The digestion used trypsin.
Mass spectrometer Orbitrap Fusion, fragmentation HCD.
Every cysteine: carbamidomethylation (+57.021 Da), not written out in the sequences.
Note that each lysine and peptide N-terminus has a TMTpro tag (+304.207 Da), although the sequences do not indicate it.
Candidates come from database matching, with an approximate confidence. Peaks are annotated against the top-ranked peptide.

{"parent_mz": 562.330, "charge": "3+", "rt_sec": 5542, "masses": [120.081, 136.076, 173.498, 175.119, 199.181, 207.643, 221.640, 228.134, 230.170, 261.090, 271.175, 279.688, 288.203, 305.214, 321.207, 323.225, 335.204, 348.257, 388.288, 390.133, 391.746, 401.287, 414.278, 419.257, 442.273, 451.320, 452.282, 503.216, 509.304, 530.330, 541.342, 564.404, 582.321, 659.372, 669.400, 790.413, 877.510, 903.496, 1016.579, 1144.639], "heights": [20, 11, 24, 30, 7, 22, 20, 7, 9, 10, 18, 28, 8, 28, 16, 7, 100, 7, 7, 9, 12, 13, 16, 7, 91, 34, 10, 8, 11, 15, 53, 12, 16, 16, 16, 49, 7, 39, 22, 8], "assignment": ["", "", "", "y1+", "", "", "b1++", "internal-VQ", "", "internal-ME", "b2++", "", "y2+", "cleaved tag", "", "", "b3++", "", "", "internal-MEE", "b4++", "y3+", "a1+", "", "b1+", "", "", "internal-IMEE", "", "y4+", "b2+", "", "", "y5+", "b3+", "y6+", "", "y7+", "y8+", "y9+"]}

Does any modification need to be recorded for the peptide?
Negative.

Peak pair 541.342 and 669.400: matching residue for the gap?
That is a gap of 128.058, so it matches glutamine (Q) (residue mass 128.059).

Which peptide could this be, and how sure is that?
1. HVQIIMEELLR - 99%

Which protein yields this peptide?
Dedicator of cyto-kinesis 1 (Dock1, A0ABK0LYE1), residues 923 to 933; the same sequence is also encoded elsewhere (other genes: 1).

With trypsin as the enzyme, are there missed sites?
No missed cleavages.